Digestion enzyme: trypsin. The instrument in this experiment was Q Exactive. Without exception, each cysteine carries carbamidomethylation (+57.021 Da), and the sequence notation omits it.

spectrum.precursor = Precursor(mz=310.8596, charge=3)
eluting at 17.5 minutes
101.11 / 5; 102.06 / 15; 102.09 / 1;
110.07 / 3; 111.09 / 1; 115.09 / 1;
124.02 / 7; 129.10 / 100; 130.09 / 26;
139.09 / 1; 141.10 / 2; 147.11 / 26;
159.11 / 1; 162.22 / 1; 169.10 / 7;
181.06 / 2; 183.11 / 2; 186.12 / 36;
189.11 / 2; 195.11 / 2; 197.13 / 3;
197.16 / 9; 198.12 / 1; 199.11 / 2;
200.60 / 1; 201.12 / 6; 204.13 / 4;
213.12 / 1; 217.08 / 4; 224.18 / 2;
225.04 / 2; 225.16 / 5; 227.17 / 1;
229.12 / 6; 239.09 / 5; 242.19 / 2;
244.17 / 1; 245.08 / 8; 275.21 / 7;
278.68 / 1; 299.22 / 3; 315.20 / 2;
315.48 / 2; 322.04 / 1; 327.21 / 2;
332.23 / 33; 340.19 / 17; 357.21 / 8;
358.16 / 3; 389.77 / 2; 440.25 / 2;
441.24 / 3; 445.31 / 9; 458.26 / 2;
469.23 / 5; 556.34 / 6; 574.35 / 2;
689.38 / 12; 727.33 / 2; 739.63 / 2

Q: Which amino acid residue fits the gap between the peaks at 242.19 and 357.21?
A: Observed difference: 115.02. Matching residue: aspartate (D). Residue mass: 115.03.

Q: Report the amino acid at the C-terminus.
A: K = lysine.

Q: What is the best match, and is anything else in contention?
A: KLDELGKK, 99%

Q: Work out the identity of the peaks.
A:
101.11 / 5 [a1]; 102.06 / 15 [Imm-E]; 102.09 / 1 [?];
110.07 / 3 [?]; 111.09 / 1 [?]; 115.09 / 1 [?];
124.02 / 7 [?]; 129.10 / 100 [y1-H2O]; 130.09 / 26 [y1-NH3];
139.09 / 1 [?]; 141.10 / 2 [?]; 147.11 / 26 [y1];
159.11 / 1 [?]; 162.22 / 1 [?]; 169.10 / 7 [?];
181.06 / 2 [?]; 183.11 / 2 [?]; 186.12 / 36 [?];
189.11 / 2 [?]; 195.11 / 2 [?]; 197.13 / 3 [?];
197.16 / 9 [?]; 198.12 / 1 [?]; 199.11 / 2 [?];
200.60 / 1 [?]; 201.12 / 6 [?]; 204.13 / 4 [?];
213.12 / 1 [?]; 217.08 / 4 [?]; 224.18 / 2 [b2-H2O];
225.04 / 2 [?]; 225.16 / 5 [b2-NH3]; 227.17 / 1 [?];
229.12 / 6 [?]; 239.09 / 5 [?]; 242.19 / 2 [b2];
244.17 / 1 [?]; 245.08 / 8 [?]; 275.21 / 7 [y2];
278.68 / 1 [y5-H2O++]; 299.22 / 3 [?]; 315.20 / 2 [y3-NH3];
315.48 / 2 [?]; 322.04 / 1 [?]; 327.21 / 2 [?];
332.23 / 33 [y3]; 340.19 / 17 [b3-NH3]; 357.21 / 8 [b3];
358.16 / 3 [internal LDE]; 389.77 / 2 [?]; 440.25 / 2 [?];
441.24 / 3 [?]; 445.31 / 9 [y4]; 458.26 / 2 [?];
469.23 / 5 [b4-NH3]; 556.34 / 6 [y5-H2O]; 574.35 / 2 [y5];
689.38 / 12 [y6]; 727.33 / 2 [?]; 739.63 / 2 [?]

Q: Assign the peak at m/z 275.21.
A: At m/z 275.21 the ion is y2, which denotes the last 2 residues (KK), charge 1+.

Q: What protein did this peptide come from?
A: Solute-binding protein family 5 domain-containing protein (TPHV1_70020, A0A0B7GZT4, Treponema phagedenis), residues 324 to 331; it is shared, with other genes numbering 1.

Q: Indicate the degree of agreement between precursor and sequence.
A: Theory gives m/z 310.8588; the error is then +2.6 ppm.